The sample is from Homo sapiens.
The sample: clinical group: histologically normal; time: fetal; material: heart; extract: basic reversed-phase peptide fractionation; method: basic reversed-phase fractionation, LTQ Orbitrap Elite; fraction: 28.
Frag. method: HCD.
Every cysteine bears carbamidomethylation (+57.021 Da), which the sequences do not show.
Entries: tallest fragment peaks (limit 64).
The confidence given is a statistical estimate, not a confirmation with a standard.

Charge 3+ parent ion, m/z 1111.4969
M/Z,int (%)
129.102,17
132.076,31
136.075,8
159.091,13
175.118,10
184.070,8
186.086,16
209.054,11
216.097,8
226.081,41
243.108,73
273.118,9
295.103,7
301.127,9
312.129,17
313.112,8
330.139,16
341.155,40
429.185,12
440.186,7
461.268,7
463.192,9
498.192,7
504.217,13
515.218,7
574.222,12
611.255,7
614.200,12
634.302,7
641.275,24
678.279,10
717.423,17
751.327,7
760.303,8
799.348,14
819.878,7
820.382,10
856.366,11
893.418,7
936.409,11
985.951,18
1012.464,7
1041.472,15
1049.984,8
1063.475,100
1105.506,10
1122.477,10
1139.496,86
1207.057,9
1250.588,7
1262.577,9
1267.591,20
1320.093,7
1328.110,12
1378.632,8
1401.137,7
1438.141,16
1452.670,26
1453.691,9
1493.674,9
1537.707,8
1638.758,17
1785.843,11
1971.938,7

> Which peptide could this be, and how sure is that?
NQSQGYNQWQQGQFWGQKPWSQHYHQG
Posterior probability: 0.99

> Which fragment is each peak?
- 136.075: Y immonium
- 159.091: W immonium
- 186.086: y2-H2O
- 216.097: int. QS
- 226.081: b2-NH3
- 243.108: b2
- 273.118: int. SQG
- 301.127: int. HY
- 312.129: b3-H2O
- 313.112: b3-NH3
- 330.139: b3
- 341.155: y3
- 429.185: int. NQW
- 440.186: b4-H2O
- 463.192: int. QGYN
- 498.192: b5-NH3
- 504.217: y4
- 515.218: b5
- 634.302: y10²⁺
- 641.275: y5
- 678.279: b6
- 799.348: int. PWSQHY
- 819.878: y13²⁺
- 820.382: y13²⁺ isotope
- 856.366: y7
- 893.418: y14²⁺
- 985.951: y16²⁺
- 1041.472: y17-NH3²⁺
- 1049.984: y17²⁺
- 1122.477: y9-NH3
- 1139.496: y9
- 1207.057: y19²⁺
- 1262.577: y20-NH3²⁺
- 1267.591: y10
- 1328.110: y21²⁺
- 1378.632: y11-NH3
- 1438.141: y23²⁺
- 1452.670: y12
- 1638.758: y13

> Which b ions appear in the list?
b2, b3, b5 and b6.

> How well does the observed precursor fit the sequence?
The deviation from the calculated m/z of 1111.4980 is -1.0 ppm.